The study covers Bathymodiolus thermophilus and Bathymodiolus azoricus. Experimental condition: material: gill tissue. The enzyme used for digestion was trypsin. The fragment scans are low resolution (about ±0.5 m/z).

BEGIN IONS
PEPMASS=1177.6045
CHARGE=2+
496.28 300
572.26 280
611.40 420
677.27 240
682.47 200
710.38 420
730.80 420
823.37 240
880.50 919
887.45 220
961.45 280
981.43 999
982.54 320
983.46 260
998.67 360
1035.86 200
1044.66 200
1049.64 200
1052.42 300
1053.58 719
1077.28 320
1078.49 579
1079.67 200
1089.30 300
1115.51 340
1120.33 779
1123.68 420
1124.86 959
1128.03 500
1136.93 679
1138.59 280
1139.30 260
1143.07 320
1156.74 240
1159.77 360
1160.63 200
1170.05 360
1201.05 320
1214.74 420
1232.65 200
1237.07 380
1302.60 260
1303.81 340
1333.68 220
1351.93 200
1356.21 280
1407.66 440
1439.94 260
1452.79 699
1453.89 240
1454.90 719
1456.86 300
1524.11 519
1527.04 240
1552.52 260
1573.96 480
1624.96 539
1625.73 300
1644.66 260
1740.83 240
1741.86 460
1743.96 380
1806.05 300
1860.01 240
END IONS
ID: VTITTVDTATDLAATGLVDGEYK [very high]
Explained intensity: 34%; Precursor neutral mass: 2353.194 Da; Order taken from the database: T2-D7, D11-L12, G20-K23
Labelled peaks: [(496.28, "y4+"), (611.40, "y5+"), (710.38, "y6+"), (823.37, "y7+"), (880.50, "y8+"), (981.43, "y9+"), (982.54, "y9+ 13C"), (1052.42, "y10+"), (1123.68, "y11+"), (1128.03, "y22++"), (1302.60, "b13+"), (1333.68, "y13-H2O+"), (1351.93, "y13+"), (1452.79, "y14+"), (1453.89, "y14+ 13C"), (1456.86, "b15-H2O+"), (1524.11, "y15+"), (1624.96, "y16+"), (1743.96, "b18+")]